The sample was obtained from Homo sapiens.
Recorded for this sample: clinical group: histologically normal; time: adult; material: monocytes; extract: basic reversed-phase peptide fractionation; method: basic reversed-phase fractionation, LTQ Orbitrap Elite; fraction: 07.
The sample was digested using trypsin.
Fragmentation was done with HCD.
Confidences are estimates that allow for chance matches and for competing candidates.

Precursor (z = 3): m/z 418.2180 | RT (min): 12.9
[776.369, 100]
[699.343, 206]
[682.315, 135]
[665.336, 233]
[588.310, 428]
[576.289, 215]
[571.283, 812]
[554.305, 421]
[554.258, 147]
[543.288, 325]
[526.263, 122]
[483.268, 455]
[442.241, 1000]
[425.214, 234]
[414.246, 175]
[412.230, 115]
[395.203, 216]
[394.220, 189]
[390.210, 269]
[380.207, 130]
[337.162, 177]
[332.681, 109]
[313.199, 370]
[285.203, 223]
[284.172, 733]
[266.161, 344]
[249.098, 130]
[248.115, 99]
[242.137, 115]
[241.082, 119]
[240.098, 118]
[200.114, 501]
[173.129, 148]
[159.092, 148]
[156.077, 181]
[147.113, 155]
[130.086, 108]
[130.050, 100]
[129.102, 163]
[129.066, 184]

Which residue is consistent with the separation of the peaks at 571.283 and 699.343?
That is a gap of 128.060, so it matches glutamine (Q) (residue mass 128.059).

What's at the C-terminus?
K, lysine.

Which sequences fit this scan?
(+43.01)-RLEEQAAQHK, probability 0.99

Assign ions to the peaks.
147.11 y1; 284.17 y2; 412.23 y3; 483.27 y4; 242.14 y4++; 554.31 y5; 200.11 b1; 313.20 b2; 442.24 b3; 571.28 b4; 699.34 b5; 129.10 y1-H2O; 130.09 y1-NH3; 266.16 y2-H2O; 394.22 y3-H2O; 395.20 y3-NH3; 665.34 y6-NH3; 425.21 b3-NH3; 554.26 b4-NH3; 682.32 b5-NH3; 285.20 a2; 414.25 a3; 543.29 a4; 337.16 int(AQH)

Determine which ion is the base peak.
The peak at m/z 442.241 comes from b3, that is, the first 3 residues (RLE), charge 1+.